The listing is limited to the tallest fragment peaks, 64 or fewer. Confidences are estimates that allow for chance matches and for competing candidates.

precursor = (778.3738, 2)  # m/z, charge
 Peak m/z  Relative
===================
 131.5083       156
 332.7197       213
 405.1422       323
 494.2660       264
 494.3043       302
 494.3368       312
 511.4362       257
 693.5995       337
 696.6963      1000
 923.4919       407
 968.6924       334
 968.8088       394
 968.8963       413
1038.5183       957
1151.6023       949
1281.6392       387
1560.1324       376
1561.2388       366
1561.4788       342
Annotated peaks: 405.1422: b3+, 923.4919: y9+, 1038.5183: y10+, 1151.6023: y11+
Likeliest peptide: M(ox)QELDGTANKTFGK
How sure: about even
Measured neutral mass: 1554.733 Da

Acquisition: Sample organism: Spironucleus salmonicida. Experimental condition: extract: native anti-HA co-immunoprecipitation eluate. The peptides come from proteins digested with trypsin. Tandem mass spectra were obtained on Orbitrap Fusion Lumos.